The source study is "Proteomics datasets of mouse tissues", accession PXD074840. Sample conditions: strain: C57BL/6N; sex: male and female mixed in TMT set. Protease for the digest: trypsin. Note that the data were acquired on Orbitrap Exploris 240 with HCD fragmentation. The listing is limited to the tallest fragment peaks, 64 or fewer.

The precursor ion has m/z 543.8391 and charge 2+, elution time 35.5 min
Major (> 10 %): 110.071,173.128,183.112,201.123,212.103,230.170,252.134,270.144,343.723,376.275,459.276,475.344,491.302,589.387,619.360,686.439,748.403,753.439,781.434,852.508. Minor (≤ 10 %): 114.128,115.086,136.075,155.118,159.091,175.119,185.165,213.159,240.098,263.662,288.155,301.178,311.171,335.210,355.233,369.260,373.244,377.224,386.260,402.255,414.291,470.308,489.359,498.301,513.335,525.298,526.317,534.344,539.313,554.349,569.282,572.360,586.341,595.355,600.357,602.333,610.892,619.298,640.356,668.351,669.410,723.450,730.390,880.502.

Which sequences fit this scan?
1. ISSLPNVK(tmt), probability 99%

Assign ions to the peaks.
| m/z | ion |
|---|---|
| 173.128 | a2+ |
| 183.112 | b2-H2O+ |
| 201.123 | b2+ |
| 212.103 | PN internal |
| 230.170 | intact tag |
| 270.144 | b3-H2O+ |
| 288.155 | b3+ |
| 311.171 | PNV internal |
| 335.210 | y4-NH3++ |
| 343.723 | y4++ |
| 376.275 | y1+ |
| 475.344 | y2+ |
| 572.360 | y3-NH3+ |
| 589.387 | y3+ |
| 669.410 | y4-NH3+ |
| 686.439 | y4+ |

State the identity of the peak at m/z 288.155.
m/z 288.155, ion b3+, the first 3 residues (ISS), charge 1+.

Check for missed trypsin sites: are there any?
No missed cleavages.

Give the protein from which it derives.
Glutathione S-transferase A1 (Gsta1, P13745), residues 188 to 195; the same sequence is also encoded elsewhere (other genes: 3).